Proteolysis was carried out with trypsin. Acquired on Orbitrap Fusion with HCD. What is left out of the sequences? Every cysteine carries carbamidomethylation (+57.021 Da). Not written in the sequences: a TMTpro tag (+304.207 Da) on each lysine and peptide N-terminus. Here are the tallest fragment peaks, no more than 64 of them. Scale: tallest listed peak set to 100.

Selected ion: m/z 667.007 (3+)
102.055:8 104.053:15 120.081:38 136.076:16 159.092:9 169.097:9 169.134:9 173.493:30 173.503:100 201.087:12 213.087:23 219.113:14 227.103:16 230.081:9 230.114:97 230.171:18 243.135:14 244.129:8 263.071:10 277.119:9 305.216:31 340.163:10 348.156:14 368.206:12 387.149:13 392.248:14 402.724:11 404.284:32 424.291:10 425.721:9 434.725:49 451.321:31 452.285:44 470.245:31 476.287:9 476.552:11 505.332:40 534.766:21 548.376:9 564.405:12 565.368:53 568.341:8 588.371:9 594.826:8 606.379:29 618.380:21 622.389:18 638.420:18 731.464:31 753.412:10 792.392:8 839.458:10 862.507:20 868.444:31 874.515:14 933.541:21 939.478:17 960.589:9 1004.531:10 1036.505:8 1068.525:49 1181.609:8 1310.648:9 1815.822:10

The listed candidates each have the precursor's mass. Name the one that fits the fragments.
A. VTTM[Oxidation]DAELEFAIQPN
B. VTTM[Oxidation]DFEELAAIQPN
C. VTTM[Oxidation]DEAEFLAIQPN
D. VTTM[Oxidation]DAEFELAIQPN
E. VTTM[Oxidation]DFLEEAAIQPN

Selected: A, VTTM[Oxidation]DAELEFAIQPN. The counts of b and y ions that match are 10 for A, 6 for B, 7 for C, 8 for D and 6 for E.

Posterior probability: 99%
Identified fragments:
mz,ion
230.114,y2
1068.525,b7
505.332,b2
120.081,imm F
404.284,b1
305.216,whole tag
868.444,b5
606.379,b3
213.087,y2-NH3
939.478,b6
104.053,imm M
348.156,internal EFA
753.412,b4
340.163,y3-H2O
1004.531,b7-CH4SO
1310.648,b9
588.371,b3-H2O
1181.609,b8
102.055,imm E